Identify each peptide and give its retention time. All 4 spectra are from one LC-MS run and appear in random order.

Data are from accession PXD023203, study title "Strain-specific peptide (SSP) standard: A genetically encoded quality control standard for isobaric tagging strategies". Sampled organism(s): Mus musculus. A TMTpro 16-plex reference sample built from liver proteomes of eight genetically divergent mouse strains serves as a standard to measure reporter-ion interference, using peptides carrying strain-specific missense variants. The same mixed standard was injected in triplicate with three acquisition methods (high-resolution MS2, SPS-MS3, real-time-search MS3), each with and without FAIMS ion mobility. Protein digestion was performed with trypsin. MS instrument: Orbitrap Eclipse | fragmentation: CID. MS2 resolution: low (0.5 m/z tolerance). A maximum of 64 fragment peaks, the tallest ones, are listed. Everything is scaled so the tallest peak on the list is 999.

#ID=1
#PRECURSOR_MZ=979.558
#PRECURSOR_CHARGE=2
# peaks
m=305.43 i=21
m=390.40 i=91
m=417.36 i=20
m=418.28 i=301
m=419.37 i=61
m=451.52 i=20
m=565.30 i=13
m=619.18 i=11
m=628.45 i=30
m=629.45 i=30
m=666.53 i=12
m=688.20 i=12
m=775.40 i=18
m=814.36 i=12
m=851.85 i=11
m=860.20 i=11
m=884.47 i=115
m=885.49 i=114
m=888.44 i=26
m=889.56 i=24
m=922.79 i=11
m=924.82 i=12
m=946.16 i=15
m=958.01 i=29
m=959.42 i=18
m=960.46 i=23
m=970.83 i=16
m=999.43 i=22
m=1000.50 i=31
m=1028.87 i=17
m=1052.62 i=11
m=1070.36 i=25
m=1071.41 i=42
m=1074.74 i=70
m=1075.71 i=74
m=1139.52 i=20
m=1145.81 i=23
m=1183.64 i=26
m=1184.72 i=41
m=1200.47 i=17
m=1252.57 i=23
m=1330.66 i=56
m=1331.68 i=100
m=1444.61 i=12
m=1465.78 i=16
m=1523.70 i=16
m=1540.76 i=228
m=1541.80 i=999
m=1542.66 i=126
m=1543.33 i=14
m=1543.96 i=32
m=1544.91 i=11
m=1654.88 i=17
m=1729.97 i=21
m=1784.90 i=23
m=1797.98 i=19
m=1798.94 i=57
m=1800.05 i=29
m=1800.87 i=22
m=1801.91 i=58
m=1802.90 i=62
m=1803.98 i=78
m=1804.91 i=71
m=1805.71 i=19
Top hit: [TMTpro]-LPIFIADAFTATAFR
P(correct): 99%
Marked peaks:
y5 565.30
y8 884.47
y9 999.43
y11 1183.64
y12 1330.66
y14 1540.76
b1 418.28
b3 628.45
b5 888.44
b7 1074.74
b8 1145.81
a1 390.40
b1 isotope 419.37
tR = 86.3 min

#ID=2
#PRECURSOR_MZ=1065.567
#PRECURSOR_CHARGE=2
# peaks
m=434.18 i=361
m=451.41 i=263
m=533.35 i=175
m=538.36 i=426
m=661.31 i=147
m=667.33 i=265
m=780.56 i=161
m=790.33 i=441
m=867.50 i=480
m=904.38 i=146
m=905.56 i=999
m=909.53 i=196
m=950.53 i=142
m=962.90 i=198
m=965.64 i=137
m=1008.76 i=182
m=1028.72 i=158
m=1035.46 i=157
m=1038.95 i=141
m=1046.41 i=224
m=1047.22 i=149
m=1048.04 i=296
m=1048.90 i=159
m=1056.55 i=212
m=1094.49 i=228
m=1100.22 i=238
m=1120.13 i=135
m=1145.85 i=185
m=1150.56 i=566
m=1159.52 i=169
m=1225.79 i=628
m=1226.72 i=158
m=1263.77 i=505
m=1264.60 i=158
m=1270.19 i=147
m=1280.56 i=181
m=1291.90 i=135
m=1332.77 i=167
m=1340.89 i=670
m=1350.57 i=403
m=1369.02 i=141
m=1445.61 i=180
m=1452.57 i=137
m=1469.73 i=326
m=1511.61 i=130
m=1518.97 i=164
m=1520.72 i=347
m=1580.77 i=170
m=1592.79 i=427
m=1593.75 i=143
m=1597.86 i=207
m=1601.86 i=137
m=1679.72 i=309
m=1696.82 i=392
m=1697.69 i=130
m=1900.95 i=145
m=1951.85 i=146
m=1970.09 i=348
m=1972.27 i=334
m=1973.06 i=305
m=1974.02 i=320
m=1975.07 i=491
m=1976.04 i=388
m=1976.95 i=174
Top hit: [TMTpro]-EVQEDMNLSLESK[TMTpro]
P(correct): 99%
Marked peaks:
y1 451.41
y2 538.36
y3 667.33
y4 780.56
y5 867.50
y7 1094.49
y8 1225.79
y9 1340.89
y10 1469.73
y11 1597.86
y12 1696.82
b1 434.18
b2 533.35
b3 661.31
b4 790.33
b5 905.56
b7 1150.56
b8 1263.77
b9 1350.57
b11 1592.79
b12 1679.72
y11-NH3 1580.77
b9-H2O 1332.77
b10-H2O 1445.61
precursor-H2O++ 1056.55
y8 isotope 1226.72
b8 isotope 1264.60
b11 isotope 1593.75
y12 isotope 1697.69
tR = 83.2 min

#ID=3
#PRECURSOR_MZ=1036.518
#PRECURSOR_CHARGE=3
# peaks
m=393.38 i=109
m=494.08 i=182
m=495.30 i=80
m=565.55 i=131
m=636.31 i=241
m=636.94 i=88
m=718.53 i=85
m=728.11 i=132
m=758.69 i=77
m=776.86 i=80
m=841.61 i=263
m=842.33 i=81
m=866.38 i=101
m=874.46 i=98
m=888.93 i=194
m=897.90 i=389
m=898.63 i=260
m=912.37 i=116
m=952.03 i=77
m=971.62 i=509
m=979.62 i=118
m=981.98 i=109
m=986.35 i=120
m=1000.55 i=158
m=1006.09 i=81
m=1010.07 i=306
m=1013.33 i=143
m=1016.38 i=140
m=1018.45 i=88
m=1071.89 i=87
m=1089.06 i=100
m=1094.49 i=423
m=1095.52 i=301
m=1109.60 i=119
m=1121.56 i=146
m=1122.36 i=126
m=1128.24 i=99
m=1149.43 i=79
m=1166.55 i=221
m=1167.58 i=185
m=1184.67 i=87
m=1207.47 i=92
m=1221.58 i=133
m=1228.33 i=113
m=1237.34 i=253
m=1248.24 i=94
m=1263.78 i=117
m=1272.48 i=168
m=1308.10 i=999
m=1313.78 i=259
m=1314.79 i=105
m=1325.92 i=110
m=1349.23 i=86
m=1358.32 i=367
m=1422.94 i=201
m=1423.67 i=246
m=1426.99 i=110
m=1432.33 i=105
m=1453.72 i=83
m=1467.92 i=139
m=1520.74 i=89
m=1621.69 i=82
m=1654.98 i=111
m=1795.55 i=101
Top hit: [TMTpro]-EALMDVMPYVDILFGNETEAATFAR
P(correct): 99%
Marked peaks:
y6 636.31
y8 866.38
y10 1109.60
y11 1166.55
b7 1094.49
b10 1453.72
b12++ 841.61
b13++ 897.90
b14++ 971.62
b17++ 1121.56
b21++ 1308.10
b22++ 1358.32
y11-NH3 1149.43
b13-H2O++ 888.93
b22-H2O++ 1349.23
b7 isotope 1095.52
y11 isotope 1167.58
tR = 86.2 min

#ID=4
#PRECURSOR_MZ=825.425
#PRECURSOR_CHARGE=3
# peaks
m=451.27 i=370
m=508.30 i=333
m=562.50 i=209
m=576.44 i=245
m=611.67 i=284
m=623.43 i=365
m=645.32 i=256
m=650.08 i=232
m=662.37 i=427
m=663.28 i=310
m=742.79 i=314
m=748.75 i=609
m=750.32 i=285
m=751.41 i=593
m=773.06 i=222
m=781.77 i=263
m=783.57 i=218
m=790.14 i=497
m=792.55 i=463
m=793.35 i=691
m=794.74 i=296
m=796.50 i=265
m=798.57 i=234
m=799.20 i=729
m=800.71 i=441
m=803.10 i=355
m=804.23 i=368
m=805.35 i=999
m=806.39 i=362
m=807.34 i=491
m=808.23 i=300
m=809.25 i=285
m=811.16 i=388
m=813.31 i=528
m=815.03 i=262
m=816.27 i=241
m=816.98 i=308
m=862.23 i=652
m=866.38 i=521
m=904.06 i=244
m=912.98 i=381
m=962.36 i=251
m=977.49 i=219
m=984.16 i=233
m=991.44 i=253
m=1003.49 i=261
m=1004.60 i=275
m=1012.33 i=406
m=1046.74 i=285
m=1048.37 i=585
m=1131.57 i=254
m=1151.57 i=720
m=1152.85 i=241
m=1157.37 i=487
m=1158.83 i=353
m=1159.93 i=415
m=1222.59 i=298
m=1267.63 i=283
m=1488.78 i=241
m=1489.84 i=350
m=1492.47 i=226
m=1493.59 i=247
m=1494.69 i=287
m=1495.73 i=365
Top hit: [TMTpro]-EITENLM[Oxidation]ATGDLDQDGK[TMTpro]
P(correct): 99%
Marked peaks:
y1 451.27
y2 508.30
y3 623.43
y4 751.41
y5 866.38
y8++ 576.44
y12++ 792.55
b6 1004.60
b8 1222.59
b8++ 611.67
b11 1495.73
b11++ 748.75
b12++ 805.35
b13++ 862.23
b15++ 984.16
b16++ 1012.33
y12-H2O++ 783.57
b16-H2O++ 1003.49
y10++ or b9++ 662.37
y8 or b7 1151.57
tR = 81.9 min